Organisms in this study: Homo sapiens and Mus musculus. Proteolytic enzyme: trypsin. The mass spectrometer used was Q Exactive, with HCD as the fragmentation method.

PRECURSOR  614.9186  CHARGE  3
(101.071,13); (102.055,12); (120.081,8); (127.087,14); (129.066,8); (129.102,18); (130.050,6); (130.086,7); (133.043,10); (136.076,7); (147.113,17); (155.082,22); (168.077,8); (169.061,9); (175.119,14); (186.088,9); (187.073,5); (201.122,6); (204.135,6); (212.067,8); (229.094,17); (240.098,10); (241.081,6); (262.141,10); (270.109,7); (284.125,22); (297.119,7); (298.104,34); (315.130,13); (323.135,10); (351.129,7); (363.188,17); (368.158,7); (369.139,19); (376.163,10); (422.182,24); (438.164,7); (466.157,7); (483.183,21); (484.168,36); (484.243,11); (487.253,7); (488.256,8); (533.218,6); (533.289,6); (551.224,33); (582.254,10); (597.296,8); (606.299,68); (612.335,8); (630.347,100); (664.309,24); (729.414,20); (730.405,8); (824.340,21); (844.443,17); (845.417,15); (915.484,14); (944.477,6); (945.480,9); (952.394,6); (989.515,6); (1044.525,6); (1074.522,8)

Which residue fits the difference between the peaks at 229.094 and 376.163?
The residue mass of phenylalanine (F) is 147.068, which matches the gap of 147.069.

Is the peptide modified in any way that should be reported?
Yes; carbamidomethylation on C9 and carbamidomethylation on C13.

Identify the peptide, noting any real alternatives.
NNFEEEQQC[+57.0215]LESC[+57.0215]R [99%]

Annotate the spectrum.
{"y1": 175.119, "y2++": 168.077, "y3": 422.182, "y4": 551.224, "y5": 664.309, "y6": 824.340, "y7": 952.394, "b2": 229.094, "b3": 376.163, "y4-H2O": 533.218, "b2-NH3": 212.067, "imm(Q)": 101.071, "imm(E)": 102.055, "imm(F)": 120.081, "imm(C(cam))": 133.043}

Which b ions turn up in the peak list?
b2 and b3.

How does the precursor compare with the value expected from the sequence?
Theory gives m/z 614.9176; the error is then +1.7 ppm.

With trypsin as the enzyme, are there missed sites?
No, none.